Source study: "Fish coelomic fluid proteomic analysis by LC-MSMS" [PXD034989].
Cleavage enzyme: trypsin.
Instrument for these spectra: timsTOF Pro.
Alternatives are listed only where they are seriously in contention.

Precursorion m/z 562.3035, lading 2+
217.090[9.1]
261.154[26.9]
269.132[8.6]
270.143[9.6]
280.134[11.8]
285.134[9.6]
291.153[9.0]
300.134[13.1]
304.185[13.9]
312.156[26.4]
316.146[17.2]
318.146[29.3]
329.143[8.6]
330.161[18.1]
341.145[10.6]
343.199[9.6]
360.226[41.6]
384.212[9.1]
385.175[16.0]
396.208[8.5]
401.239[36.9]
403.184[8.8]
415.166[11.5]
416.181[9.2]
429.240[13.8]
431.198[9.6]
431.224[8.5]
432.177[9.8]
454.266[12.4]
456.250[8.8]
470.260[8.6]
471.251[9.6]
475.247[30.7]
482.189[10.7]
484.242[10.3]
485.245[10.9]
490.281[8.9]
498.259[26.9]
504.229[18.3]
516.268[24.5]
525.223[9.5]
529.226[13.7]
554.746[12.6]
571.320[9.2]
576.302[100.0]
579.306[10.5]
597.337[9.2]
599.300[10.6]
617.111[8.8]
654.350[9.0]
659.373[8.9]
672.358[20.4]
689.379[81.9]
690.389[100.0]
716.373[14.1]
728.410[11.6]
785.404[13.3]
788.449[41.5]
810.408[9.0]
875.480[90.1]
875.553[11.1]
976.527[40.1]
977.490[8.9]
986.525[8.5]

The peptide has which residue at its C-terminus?
Lysine, K.

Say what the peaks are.
576.302	y5
875.480	y8
689.379	y6
360.226	y3
788.449	y7
976.527	y9
401.239	TSVI internal
475.247	y4
318.146	b3-H2O
261.154	y2
672.358	y6-NH3
429.240	y8-H2O++
343.199	y3-NH3
977.490	b9
329.143	DVN internal

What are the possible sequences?
FTSVITDVNK
Confidence: 0.99
Could also be: -